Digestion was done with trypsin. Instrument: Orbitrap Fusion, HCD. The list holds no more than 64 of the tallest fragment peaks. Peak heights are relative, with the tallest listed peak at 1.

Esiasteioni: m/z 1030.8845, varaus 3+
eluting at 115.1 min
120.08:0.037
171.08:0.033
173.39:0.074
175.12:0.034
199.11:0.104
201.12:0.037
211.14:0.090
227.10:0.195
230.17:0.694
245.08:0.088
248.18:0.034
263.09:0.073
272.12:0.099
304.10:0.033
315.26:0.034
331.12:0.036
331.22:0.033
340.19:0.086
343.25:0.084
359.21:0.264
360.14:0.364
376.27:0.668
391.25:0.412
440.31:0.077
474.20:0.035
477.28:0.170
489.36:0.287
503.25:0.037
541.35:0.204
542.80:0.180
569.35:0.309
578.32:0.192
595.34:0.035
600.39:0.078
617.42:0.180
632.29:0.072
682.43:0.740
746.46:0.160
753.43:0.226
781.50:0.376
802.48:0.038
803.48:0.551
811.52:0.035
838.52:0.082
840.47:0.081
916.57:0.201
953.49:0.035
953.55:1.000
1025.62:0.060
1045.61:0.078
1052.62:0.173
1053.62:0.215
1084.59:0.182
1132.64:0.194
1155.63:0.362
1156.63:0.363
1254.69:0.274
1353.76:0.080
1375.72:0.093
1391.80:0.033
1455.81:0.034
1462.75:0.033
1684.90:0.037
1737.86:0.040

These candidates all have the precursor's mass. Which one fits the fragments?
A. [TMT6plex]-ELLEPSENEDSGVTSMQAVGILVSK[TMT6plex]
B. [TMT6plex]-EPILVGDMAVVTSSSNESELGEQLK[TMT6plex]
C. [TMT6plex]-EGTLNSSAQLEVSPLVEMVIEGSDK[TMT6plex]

B; [TMT6plex]-EPILVGDMAVVTSSSNESELGEQLK[TMT6plex].

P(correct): 99%
Fragment assignments:
201.12,internal VT
211.14,internal PI
230.17,whole tag
272.12,internal VGD
304.10,internal GDM
331.12,internal SNE
331.22,a1
359.21,b1
376.27,y1
489.36,y2
541.35,a3
569.35,b3
595.34,internal PILVGD
600.39,y3-17
617.42,y3
682.43,b4
746.46,y4
781.50,b5
803.48,y5
838.52,b6
916.57,y6
953.55,b7
1045.61,y7
1084.59,b8
1132.64,y8
1155.63,b9
1156.63,b9 M+1
1254.69,b10
1353.76,b11
1375.72,y10
1462.75,y11
1737.86,y14